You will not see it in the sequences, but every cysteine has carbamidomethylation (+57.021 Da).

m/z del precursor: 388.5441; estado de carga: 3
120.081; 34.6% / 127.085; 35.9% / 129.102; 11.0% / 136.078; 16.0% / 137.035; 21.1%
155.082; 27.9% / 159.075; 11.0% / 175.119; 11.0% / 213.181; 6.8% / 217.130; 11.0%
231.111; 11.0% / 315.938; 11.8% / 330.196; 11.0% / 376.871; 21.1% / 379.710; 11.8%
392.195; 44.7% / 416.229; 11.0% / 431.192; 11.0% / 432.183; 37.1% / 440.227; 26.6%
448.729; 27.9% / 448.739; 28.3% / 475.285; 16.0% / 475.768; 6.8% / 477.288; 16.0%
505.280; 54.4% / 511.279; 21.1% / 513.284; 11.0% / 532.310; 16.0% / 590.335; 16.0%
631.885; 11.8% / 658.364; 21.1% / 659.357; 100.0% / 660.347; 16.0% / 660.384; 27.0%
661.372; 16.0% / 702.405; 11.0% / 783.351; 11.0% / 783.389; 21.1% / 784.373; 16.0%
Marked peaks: 175.12 = y1 +R | 440.23 = y3 +HQ | 783.39 = y6 +DEV | 392.20 = y6^2 | 448.73 = y7^2 +L | 505.28 = y8^2 +L | 155.08 = b2 +GP | 127.09 = a2
Possible peptides: {"GPLLDEVHQR": "99%"}
PTMs: none | Chemical formula: C50H82N16O16 | Explained intensity: 29% | Backbone bonds with an ion: 5 of 9 | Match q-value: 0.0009

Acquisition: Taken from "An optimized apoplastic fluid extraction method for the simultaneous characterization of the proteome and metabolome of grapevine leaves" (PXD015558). The sample is from Vitis vinifera. Conditions of this sample: material: leaf apoplastic fluid; extract: apoplastic proteins, methanol/ammonium acetate precipitated, in-gel trypsin digest. Enzyme: trypsin. Source instrument: TripleTOF 6600.